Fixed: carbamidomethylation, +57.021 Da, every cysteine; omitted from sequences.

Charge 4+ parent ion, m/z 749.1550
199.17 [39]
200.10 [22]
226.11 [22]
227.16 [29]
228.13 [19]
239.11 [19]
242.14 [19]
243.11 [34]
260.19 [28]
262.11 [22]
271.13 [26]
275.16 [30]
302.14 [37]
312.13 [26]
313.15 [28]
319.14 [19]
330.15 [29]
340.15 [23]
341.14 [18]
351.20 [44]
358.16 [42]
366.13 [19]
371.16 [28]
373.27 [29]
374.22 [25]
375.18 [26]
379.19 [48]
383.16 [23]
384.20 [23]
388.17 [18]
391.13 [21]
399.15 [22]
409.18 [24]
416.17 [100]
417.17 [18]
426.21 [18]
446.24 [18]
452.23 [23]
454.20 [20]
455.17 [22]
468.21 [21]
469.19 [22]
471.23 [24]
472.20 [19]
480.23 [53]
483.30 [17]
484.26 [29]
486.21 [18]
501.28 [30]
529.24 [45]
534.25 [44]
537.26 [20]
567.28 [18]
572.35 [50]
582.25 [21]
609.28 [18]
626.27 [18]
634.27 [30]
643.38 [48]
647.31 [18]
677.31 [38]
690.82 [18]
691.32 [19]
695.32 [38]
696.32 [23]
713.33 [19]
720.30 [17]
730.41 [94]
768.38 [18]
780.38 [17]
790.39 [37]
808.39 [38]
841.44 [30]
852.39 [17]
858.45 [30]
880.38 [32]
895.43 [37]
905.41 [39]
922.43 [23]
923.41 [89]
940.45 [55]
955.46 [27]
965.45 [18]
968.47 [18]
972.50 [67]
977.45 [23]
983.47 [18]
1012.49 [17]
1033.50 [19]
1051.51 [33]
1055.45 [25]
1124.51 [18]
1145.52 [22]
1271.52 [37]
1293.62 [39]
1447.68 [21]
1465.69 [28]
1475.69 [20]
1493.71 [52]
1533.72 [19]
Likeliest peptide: GLAHTGGTLDKLESIPGFNINQSAAQILK - confident, 99%
Backbone bonds with an ion: 19 of 28; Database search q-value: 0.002; Observed mass: 2992.591 Da; Residues whose order the peaks leave open: G1-A3, G7-T8, L12-E13, P16-I20, L28-K29
What each peak is: 730.41 y7, 923.41 b10, 972.50 y9, 480.23 b5, 1493.71 b15, 572.35 y5, 379.19 b4, 643.38 y6, 1293.62 b13, 905.41 b10-H2O, 808.39 b9, 695.32 b8, 677.31 b8-H2O, 790.39 b9-H2O, 1051.51 b11, 858.45 y8, 501.28 y4, 373.27 y3, 484.26 y4-NH3, 260.19 y2, 955.46 y9-NH3 or b19++, 452.23 a5, 537.26 b6, 242.14 b3, 1033.50 b11-H2O, 647.31 b13++, 690.82 b14++, 780.38 a9, 483.30 y4-H2O

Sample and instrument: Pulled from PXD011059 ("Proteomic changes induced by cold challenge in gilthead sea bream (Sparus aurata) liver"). Taxon: Sparus aurata. Recorded for this sample: material: liver (pool of three fish); time: t2 (end of 4-week cold maintenance at 11 °C); medium: experimental feed formulation; setting: recirculating aquaculture system tanks; extract: urea/thiourea/CHAPS protein extract, filter-aided tryptic digest. The enzyme used for digestion was trypsin. Spectrometer: Q-Tof Ultima. Fragment masses are of low resolution, good to about 0.5 m/z.